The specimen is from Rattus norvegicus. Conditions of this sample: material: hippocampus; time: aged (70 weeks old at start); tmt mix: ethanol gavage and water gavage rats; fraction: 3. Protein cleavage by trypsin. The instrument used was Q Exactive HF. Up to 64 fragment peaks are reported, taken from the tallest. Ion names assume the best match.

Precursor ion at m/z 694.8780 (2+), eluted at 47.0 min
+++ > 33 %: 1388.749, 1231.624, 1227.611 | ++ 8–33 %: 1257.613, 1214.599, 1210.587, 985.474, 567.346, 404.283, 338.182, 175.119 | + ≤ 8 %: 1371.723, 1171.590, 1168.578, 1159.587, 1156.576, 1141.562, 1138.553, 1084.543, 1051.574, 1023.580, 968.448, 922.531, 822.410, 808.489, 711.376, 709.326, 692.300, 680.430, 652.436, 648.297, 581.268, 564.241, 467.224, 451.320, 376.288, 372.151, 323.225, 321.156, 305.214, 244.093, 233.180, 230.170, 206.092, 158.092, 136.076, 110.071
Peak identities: 175.119: y1 | 338.182: y2 | 467.224: y3 | 581.268: y4 | 709.326: y5 | 822.410: y6 | 985.474: y7 | 404.283: b1 | 567.346: b2 | 680.430: b3 | 808.489: b4 | 922.531: b5 | 1051.574: b6 | 158.092: y1-NH3 | 321.156: y2-NH3 | 564.241: y4-NH3 | 692.300: y5-NH3 | 968.448: y7-NH3 | 376.288: a1 | 652.436: a3 | 1023.580: a6 | 1388.749: parent | 372.151: internal QNE | 136.076: immonium Y | 305.214: whole tag
Proposed sequence: (tmtpro)-VYLQNEYR
Assignment confidence: 0.99
Runners-up: none close
Mods: a TMTpro tag on the N-terminus
Elemental formula: C57[13C]7H98N14[15N]2O18
Monoisotopic mass: 1387.7421 Da
Precursor mass error: -0.4 ppm
Bond coverage: 7 of 7
Protein match: Leucine-rich PPR motif-containing protein, mitochondrial (Lrpprc, Q5SGE0)
Protein positions: 170-177
Order taken from the database: none